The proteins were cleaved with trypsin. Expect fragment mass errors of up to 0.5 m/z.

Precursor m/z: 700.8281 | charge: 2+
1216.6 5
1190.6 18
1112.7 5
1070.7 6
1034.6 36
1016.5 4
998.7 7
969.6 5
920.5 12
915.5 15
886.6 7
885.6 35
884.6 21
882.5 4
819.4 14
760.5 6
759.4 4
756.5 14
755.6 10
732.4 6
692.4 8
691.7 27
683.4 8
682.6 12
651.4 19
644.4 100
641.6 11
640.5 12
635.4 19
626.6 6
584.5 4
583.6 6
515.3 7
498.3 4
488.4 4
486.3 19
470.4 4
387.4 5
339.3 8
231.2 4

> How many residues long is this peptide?
The peptide has 12 residues.

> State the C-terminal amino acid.
R, arginine.

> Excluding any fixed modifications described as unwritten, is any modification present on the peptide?
Yes. Mods: a heavy SILAC label on R12.

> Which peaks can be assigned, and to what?
a4 at 339.3, y3 at 486.3, y11-H2O++ at 635.4, y11++ at 644.4, b7-H2O at 651.4, parent-H2O++ at 691.7, y5 at 732.4, y6 at 819.4, b9 at 915.5, y7 at 920.5, y8-H2O at 1016.5, y8 at 1034.6, y10 at 1190.6, b11 at 1216.6

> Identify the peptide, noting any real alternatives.
LPGVNTSMDWDR[Label:13C(6)15N(4)] (near certain)

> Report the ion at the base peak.
The annotation at m/z 644.4 is y11++, which stands for the last 11 residues (PGVNTSMDWDR), charge 2+.

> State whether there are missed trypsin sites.
No.

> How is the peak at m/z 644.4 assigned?
The peak at m/z 644.4 is the ion y11++, which here means the last 11 residues (PGVNTSMDWDR), charge 2+.